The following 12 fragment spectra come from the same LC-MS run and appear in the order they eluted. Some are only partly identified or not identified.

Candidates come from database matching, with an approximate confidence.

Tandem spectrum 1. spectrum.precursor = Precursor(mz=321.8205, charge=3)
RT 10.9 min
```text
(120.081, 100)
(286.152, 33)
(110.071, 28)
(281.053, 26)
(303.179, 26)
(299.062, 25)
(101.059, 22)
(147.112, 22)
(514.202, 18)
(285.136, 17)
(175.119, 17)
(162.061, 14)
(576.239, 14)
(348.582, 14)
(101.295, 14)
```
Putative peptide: FHNDFQR
Confidence: 80%
Alternatives: nothing close
Identified fragments: imm(H) at 110.07 | imm(F) at 120.08 | y1 at 175.12 | b2 at 285.14 | y2-NH3 at 286.15 | y2 at 303.18 | b4 at 514.20

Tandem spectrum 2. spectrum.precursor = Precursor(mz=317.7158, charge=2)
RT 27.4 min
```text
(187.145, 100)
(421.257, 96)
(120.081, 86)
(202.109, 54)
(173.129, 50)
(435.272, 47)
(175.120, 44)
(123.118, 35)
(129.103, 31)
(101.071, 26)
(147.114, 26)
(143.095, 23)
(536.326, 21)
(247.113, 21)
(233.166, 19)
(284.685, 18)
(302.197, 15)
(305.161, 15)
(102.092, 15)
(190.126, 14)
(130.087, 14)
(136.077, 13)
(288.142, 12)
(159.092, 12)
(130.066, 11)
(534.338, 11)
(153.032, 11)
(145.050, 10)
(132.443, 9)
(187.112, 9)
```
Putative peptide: not identified

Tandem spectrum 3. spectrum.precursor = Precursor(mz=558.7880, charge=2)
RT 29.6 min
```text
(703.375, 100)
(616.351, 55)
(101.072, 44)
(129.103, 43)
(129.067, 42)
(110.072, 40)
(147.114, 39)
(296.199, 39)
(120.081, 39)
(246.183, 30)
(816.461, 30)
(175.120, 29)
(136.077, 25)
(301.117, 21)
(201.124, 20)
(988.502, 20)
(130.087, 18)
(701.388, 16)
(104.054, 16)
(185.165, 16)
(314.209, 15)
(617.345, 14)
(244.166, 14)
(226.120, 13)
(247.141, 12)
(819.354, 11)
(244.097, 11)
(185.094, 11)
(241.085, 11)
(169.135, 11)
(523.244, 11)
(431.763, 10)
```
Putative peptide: unknown

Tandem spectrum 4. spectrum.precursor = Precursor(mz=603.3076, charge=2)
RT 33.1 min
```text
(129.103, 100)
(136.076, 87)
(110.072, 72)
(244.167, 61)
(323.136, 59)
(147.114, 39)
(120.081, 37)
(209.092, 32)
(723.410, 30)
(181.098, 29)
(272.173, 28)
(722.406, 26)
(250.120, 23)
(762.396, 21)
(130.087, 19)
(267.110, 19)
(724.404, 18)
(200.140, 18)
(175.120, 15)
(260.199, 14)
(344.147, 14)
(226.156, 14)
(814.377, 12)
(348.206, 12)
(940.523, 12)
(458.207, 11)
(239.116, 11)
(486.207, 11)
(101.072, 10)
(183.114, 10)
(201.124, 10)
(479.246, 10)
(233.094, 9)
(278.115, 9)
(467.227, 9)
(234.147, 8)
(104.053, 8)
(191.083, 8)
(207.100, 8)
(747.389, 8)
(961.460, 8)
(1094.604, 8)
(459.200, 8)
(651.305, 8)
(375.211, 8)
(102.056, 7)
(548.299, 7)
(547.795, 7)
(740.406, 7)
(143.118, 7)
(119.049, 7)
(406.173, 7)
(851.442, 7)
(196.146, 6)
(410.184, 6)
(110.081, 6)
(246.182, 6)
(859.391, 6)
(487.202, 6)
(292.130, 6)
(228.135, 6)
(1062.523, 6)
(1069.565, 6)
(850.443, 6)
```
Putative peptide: no reliable match

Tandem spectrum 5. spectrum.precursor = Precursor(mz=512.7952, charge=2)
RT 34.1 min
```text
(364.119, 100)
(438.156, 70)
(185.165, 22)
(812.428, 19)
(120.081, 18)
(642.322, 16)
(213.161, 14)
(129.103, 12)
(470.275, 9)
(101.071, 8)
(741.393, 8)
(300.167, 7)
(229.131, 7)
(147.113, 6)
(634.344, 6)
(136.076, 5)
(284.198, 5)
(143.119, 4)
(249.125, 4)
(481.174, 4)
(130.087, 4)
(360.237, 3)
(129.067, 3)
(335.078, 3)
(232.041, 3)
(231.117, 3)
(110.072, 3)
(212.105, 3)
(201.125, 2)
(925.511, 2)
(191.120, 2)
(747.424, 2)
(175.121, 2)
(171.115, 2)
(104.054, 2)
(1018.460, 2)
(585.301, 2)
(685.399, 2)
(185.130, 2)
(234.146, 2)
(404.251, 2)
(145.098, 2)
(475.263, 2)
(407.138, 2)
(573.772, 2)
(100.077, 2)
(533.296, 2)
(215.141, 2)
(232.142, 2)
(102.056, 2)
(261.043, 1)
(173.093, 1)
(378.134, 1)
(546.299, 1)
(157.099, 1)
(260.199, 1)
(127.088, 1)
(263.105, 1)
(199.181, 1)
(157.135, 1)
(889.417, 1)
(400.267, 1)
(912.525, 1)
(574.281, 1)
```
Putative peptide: unidentified

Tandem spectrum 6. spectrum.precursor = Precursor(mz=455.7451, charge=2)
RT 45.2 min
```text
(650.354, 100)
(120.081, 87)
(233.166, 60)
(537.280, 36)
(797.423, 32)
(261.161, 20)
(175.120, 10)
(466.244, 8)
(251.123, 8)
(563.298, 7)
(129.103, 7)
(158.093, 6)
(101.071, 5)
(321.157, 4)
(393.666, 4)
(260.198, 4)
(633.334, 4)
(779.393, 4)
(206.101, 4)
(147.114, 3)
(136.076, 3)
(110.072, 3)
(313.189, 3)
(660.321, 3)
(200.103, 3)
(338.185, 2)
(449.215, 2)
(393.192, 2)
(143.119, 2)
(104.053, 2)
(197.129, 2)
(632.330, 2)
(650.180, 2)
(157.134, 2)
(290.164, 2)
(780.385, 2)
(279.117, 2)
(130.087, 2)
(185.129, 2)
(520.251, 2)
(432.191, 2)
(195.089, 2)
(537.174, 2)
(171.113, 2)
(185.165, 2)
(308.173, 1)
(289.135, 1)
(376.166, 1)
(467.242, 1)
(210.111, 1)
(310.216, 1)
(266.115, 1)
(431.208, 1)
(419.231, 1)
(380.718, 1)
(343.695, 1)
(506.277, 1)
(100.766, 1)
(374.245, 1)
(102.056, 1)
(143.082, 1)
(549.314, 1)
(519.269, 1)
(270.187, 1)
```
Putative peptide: LFSGLSMR
Confidence: 85%
Alternatives: nothing close
Identified fragments: imm(M) at 104.05 | imm(F) at 120.08 | internal GL-CO at 143.12 | y1-NH3 at 158.09 | internal GL at 171.11 | y1 at 175.12 | a2 at 233.17 | b2 at 261.16 | y2-NH3 at 289.14 | y3-NH3 at 376.17 | y3 at 393.19 | y4 at 506.28 | y5 at 563.30 | y7-H2O at 779.39

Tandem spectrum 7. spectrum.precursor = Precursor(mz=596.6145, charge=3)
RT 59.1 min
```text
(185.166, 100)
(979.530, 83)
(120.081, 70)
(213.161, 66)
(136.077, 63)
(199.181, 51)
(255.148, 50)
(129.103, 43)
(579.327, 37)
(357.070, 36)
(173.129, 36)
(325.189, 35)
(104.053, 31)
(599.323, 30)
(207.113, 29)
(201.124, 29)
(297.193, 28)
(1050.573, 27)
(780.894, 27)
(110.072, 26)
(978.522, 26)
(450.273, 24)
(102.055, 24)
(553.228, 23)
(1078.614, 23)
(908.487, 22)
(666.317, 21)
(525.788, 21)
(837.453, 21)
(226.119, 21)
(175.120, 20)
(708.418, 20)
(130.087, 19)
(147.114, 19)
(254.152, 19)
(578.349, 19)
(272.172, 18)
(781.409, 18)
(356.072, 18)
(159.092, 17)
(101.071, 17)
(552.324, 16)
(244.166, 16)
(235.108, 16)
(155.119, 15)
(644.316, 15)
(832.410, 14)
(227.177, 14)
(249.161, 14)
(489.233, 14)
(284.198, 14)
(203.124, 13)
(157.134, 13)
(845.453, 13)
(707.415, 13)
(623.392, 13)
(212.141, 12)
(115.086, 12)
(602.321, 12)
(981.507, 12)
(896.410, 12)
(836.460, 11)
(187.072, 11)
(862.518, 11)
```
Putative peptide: VTSMATAMVTELGM(+15.99)SDK
Confidence: 90%
Alternatives: nothing close
Identified fragments: imm(E) at 102.06 | imm(M) at 104.05 | y1-H2O at 129.10 | y1-NH3 at 130.09 | y1 at 147.11 | a2 at 173.13 | b2 at 201.12 | y9-H2O(2+) at 489.23 | y5 at 553.23 | y6-CH4SO at 602.32 | b7-H2O at 644.32 | y6 at 666.32 | y8-CH4SO at 832.41 | y8 at 896.41

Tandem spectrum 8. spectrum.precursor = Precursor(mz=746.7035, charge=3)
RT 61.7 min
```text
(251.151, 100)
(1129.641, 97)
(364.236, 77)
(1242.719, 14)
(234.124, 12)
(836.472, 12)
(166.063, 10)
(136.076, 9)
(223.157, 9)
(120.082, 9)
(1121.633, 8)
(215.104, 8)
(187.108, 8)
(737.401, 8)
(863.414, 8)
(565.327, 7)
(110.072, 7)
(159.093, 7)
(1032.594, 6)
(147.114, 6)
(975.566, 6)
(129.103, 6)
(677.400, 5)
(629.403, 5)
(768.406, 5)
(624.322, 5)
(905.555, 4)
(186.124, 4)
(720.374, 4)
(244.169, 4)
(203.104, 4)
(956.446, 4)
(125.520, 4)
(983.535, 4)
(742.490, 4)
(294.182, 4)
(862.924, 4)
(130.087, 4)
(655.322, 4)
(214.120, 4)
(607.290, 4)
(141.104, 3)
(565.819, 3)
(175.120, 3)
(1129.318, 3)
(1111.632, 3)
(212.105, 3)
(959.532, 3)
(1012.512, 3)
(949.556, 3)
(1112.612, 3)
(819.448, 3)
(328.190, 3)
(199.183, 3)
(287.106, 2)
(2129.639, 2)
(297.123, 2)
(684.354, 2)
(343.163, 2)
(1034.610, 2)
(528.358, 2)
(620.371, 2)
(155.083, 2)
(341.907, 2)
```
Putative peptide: no confident match

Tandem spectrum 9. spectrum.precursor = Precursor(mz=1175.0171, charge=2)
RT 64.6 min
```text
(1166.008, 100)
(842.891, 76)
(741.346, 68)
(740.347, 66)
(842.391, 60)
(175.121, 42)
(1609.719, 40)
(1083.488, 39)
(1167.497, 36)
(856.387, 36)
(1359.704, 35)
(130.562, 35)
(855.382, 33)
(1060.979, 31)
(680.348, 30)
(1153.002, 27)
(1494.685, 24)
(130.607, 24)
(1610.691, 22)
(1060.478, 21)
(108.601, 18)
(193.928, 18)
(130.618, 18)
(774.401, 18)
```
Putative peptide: no peptide assigned

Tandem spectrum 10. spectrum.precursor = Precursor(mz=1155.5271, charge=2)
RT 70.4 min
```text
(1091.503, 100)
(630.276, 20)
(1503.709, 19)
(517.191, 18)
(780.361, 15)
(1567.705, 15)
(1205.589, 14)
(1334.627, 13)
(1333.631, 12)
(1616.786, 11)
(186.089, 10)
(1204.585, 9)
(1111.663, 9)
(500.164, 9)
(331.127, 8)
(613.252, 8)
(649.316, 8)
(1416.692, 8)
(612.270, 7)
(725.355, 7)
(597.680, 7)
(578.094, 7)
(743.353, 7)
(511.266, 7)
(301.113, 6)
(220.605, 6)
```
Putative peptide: TDNADILSM(+15.99)EIPVDMMQSAGR
Confidence: 90%
Alternatives: nothing close
Identified fragments: internal NA at 186.09 | b3 at 331.13 | b5-NH3 at 500.16 | b5 at 517.19 | b6-H2O at 612.27 | b6-NH3 at 613.25 | b6 at 630.28 | y6 at 649.32 | b7-H2O at 725.36 | b7 at 743.35 | y7 at 780.36 | y10 at 1091.50 | y11 at 1204.59 | y12 at 1333.63 | y12 13C at 1334.63 | y14-CH4SO at 1503.71 | y14 at 1567.71 | y15-CH4SO at 1616.79

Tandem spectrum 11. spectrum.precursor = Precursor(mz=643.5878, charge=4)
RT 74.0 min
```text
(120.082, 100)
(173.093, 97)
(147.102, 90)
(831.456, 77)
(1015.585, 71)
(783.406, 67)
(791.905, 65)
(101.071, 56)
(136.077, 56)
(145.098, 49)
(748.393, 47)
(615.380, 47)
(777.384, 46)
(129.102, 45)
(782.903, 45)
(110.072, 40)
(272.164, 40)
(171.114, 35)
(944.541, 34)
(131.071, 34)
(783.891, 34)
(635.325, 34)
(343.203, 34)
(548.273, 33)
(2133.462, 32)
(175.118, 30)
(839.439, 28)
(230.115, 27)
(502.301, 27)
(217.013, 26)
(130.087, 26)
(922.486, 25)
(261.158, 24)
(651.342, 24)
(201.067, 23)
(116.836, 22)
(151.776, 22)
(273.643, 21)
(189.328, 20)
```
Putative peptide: VAVHYDVLFSHLNSIVTQATDNK
Confidence: 90%
Alternatives: nothing close
Identified fragments: imm(Q) at 101.07 | imm(H) at 110.07 | imm(F) at 120.08 | y1-H2O at 129.10 | y1-NH3 at 130.09 | imm(Y) at 136.08 | b2 at 171.11 | y4-H2O(2+) at 230.12 | y2 at 261.16 | y5 at 548.27 | b13(2+) at 748.39 | y7 at 777.38 | b14-H2O(2+) at 782.90 | b14-NH3(2+) at 783.41 | b14(2+) at 791.91 | b15-H2O(2+) at 839.44

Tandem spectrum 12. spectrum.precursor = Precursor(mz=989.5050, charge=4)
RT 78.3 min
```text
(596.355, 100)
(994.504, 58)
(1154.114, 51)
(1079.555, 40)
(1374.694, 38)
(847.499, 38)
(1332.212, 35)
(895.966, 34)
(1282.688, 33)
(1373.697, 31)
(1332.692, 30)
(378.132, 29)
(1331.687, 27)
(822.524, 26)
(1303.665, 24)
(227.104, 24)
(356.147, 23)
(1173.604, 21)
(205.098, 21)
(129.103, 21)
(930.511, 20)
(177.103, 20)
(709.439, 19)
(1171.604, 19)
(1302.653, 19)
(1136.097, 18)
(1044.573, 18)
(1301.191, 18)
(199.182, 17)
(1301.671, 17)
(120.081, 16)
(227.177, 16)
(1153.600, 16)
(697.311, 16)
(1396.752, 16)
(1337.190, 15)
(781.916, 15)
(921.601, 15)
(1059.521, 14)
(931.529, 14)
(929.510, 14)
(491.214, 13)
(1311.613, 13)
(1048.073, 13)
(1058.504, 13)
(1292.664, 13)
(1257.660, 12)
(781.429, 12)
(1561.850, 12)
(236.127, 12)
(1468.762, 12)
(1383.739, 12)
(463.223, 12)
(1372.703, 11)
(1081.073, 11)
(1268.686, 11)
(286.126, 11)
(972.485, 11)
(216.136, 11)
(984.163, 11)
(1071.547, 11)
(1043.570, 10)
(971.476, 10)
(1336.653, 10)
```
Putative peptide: ILTGNEVSDELLASNQLGLPNENHPSDHIPLLTEFK
Confidence: 60%
Alternatives: nothing close
Identified fragments: imm(F) at 120.08 | y1-H2O at 129.10 | a2 at 199.18 | b2 at 227.18 | y7 at 847.50 | y17(2+) at 994.50 | b10 at 1058.50 | y19(2+) at 1079.56 | y20(2+) at 1136.10 | y11-NH3 at 1282.69 | y12 at 1396.75

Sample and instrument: The sample analysed here came from Saccharomyces cerevisiae. The study screens AMPylated (and phosphorylated) proteins in yeast mitochondria from wild-type cells and cells lacking the SelO-family AMPylase Fmp40. Percoll-purified mitochondria from both strains were analysed label-free, alongside Trx3-myc pull-downs from both backgrounds. A role for Atp16 serine 29 modification in ATP synthase coupling was then tested with point mutants. Sample conditions: material: mitochondria; genotype: wild type; method: Orbitrap Exploris 480, DDA positive mode. The proteins were cleaved with trypsin. Dissociation method: HCD.